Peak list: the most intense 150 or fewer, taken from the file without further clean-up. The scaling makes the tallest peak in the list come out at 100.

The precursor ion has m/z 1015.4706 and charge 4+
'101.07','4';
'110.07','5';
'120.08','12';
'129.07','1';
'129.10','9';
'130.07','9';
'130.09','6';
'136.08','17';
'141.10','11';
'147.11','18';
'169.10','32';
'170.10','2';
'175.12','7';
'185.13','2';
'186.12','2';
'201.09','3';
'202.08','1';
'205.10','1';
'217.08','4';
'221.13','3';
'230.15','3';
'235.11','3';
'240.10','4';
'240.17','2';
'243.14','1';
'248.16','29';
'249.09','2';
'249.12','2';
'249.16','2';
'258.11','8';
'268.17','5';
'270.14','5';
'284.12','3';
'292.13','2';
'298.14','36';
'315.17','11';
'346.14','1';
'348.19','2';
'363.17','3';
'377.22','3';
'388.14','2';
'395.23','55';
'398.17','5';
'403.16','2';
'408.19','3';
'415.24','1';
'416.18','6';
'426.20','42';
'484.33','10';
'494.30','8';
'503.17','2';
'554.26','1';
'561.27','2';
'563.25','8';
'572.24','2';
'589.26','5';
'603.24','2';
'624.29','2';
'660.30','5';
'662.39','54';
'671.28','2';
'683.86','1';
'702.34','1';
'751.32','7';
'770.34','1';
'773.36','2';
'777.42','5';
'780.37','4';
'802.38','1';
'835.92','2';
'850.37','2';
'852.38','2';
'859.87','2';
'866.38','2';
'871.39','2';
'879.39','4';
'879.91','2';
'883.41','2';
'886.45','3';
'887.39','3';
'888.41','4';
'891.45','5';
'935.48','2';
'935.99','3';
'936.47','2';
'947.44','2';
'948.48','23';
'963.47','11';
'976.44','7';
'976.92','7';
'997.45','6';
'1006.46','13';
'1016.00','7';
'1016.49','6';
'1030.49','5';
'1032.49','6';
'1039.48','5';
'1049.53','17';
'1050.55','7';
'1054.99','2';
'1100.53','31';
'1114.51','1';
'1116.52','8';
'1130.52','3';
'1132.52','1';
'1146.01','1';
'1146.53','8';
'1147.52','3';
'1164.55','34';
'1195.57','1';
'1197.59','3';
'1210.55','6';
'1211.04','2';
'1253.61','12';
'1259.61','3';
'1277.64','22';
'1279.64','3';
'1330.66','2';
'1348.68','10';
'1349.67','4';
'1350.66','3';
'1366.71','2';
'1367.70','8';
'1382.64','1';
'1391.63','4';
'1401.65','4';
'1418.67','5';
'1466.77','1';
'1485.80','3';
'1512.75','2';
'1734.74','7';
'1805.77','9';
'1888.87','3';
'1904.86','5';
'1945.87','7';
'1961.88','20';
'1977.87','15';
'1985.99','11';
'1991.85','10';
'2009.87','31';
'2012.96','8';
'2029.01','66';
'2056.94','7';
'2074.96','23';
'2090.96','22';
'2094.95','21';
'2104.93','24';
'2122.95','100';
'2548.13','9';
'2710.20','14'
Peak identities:
101.07  immonium Q
110.07  immonium H
120.08  immonium F
129.10  y1-18
130.09  y1-17
136.08  immonium Y
141.10  int. PA-28
147.11  y1
169.10  int. PA
170.10  int. PA 13C
185.13  int. AL
201.09  int. AE
205.10  int. FG
217.08  int. DT
221.13  int. FT-28
230.15  y2-18
235.11  int. YA
240.10  int. EQ-18
248.16  y2
249.12  int. FT
249.16  y2 13C
258.11  int. EQ
268.17  int. GLP
284.12  int. DPA
292.13  int. QY
298.14  int. PAE
348.19  int. YAL
363.17  int. QYA
377.22  y3-18
388.14  int. DTGN
395.23  y3
398.17  int. NDPA
415.24  int. FGLP
426.20  int. PAEQ
494.30  y4
589.26  int. PAEQY
660.30  int. PAEQYA
662.39  y6
751.32  b6
777.42  y7
891.45  y8
935.48  a8
948.48  y9
963.47  b8
976.92  b16^2
1049.53  y10
1100.53  b9
1164.55  y11
1197.59  b10
1210.55  b21^2
1277.64  y12
1330.66  y13-18
1348.68  y13
1391.63  b24^2
1401.65  b12
1734.74  b14
1805.77  b15
1945.87  b17-64
1991.85  b17-18
2009.87  b17
2094.95  a18
2104.93  b18-18
2122.95  b18
2548.13  b22
Peptide: RMQGYDVLHPM(ox)GW(diox)DAFGLPAEQYALDTGNDPAVFTK - 85%
Chemical formula: C181H264N46O57S2; Precursor error: -2.0 ppm; Backbone bonds with an ion: 24 of 35; Protein: Leucine--tRNA ligase (leuS, P36430); Position in protein: 66-101; Organism: Bacillus subtilis; Observed mass: 4057.853 Da; Order not fixed by the main ion series: R1-D6, V7-L8, M11-G12, W13-D14, P19-E21, P31-A32

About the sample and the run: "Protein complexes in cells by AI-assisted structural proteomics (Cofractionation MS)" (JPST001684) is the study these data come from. The biological material was derived from Bacillus subtilis subsp. subtilis str. 168. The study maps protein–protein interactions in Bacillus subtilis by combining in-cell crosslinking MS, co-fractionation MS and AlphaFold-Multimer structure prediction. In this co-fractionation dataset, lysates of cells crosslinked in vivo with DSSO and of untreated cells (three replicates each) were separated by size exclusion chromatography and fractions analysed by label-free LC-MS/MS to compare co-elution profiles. Experimental condition: strain: 168. Proteolytic enzyme: trypsin. Acquisition was done on Q Exactive.